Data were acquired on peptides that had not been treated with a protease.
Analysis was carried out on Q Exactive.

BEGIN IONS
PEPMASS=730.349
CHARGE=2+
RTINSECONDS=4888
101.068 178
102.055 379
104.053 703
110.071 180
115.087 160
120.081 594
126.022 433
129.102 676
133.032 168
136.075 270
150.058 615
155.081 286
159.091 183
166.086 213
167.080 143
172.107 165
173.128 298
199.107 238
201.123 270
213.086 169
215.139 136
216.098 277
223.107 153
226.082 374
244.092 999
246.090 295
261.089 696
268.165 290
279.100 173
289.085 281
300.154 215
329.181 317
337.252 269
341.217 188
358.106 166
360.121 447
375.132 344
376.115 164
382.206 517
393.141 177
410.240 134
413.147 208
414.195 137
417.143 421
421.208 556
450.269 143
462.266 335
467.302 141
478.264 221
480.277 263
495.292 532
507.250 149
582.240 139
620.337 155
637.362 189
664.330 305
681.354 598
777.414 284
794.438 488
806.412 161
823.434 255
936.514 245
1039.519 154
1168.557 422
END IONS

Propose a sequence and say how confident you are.
AAPGLNLGEIMNEM 0.99

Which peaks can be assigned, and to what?
102.055 → imm E
104.053 → imm M
115.087 → a2
150.058 → y1
261.089 → y2-H2O
268.165 → internal-PGL
279.100 → y2
300.154 → internal-LGE
341.217 → internal-LNL
375.132 → y3-H2O
376.115 → y3-NH3
382.206 → internal-PGLN
393.141 → y3
410.240 → b5
414.195 → internal-NLGE
495.292 → internal-PGLNL
507.250 → b6-NH3
620.337 → b7-NH3
637.362 → b7
806.412 → b9-NH3
823.434 → b9
936.514 → b10

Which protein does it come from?
Keratin, type I cytoskeletal 20 (Krt20, Q9D312), residues 236 to 249.

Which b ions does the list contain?
b5, b7, b9 and b10.

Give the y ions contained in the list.
y1, y2 and y3.

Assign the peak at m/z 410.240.
Ion: b5. m/z: 410.240. Corresponds to the first 5 residues (AAPGL), charge 1+.